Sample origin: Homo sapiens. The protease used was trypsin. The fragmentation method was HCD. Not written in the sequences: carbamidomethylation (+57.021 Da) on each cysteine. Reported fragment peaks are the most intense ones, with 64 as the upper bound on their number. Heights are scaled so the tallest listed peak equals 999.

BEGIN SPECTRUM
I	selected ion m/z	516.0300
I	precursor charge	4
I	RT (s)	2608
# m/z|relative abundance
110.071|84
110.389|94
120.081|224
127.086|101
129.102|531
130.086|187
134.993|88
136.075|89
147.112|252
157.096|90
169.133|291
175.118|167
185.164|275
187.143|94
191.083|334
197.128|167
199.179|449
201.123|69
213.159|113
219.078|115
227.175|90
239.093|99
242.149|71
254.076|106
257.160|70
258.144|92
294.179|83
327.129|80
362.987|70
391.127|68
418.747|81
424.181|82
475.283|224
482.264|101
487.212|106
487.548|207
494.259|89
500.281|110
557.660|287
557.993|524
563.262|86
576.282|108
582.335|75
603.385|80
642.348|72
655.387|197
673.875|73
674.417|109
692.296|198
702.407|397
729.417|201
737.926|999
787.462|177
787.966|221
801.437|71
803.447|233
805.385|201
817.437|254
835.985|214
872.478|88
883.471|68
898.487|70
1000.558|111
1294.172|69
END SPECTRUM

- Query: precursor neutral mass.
  Applying (m/z − 1.00728) × 4 yields 2060.091 Da.

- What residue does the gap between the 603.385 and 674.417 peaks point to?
  Here the gap is 71.032, a match for alanine (A) with its residue mass of 71.037.

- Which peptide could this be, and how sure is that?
  M[Oxidation]AGDPVANVRFNVAKSLQK [0.90]

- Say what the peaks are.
  imm(F) 120.081, y1-H2O 129.102, y1-NH3 130.086, y1 147.112, a2 191.083, b2 219.078, y2-H2O 257.160, y2-NH3 258.144, b4-CH4SO 327.129, b4 391.127, b5-CH4SO 424.181, y4 475.283, y15^3+ 557.660, y15^3+ isotope 557.993, y5 603.385, y6 674.417, y12^2+ 702.407, y13-NH3^2+ 729.417, y13^2+ 737.926, y14^2+ 787.462, y14^2+ isotope 787.966, y15^2+ 835.985

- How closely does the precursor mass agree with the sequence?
  Theoretical m/z 516.0282; mass error +3.5 ppm.

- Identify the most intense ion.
  m/z 737.926: y13^2+, the last 13 residues (ANVRFNVAKSLQK), charge 2+.

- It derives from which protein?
  Serine/threonine-protein phosphatase 2A 65 kDa regulatory subunit A alpha isoform (PPP2R1A, P30153), residues 528 to 546.